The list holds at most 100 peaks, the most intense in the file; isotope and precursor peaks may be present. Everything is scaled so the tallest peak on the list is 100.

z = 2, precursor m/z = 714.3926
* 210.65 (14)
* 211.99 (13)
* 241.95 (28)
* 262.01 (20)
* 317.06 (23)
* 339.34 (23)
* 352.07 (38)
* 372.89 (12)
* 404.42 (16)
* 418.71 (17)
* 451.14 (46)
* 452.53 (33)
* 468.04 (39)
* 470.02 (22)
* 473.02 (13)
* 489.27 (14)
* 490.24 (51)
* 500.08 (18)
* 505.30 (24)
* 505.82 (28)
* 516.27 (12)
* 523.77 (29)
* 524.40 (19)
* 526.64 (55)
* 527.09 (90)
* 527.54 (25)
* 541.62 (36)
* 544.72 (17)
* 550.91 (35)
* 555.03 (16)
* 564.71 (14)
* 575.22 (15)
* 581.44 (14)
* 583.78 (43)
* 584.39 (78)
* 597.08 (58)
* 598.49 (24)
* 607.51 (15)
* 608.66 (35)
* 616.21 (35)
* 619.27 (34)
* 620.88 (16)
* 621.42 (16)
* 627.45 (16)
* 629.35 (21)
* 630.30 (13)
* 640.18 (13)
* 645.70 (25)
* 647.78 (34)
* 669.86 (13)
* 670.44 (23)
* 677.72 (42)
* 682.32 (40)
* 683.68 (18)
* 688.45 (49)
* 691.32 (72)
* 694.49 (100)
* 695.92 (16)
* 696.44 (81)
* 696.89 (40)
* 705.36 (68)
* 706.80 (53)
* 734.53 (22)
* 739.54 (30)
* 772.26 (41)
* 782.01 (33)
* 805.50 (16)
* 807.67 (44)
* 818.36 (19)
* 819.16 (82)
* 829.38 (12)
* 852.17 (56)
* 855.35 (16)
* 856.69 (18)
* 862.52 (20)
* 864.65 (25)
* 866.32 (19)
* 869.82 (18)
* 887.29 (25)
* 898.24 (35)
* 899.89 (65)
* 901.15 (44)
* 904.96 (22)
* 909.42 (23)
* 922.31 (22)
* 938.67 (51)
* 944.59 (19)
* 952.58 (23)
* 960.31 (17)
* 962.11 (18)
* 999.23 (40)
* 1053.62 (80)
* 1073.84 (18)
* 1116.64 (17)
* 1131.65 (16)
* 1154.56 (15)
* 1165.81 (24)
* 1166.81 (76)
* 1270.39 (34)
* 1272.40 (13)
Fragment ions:
490.24 → y4+
581.44 → b2+
621.42 → y5+
694.49 → b3+
705.36 → parent-H2O++
734.53 → y6+
807.67 → b4+
938.67 → b5+
1053.62 → b6+
1166.81 → b7+
Best hit: [TMTpro]-YLLLMDLQD
Chance of being right: 0.90
Modified residues: a TMTpro tag on the N-terminus | Calculated monoisotopic mass: 1426.7702 Da | Mass error: +0.3 ppm | Bonds covered: 6 of 8 | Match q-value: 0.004 | Neutral mass: 1426.771 Da | Peptide ends: one end was not made by the enzyme | Stretches of unproven order: Y1-L2, Q8-D9

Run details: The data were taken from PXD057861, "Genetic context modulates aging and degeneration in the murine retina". Sample: Mus musculus. Sample conditions: material: retina; mixed conditions: nine mouse strains at 4, 12 and 18 months, both sexes, plus pooled carrier channel. Proteins were proteolysed with trypsin. Acquisition: CID on Orbitrap Eclipse. MS2 resolution: low (0.5 m/z tolerance).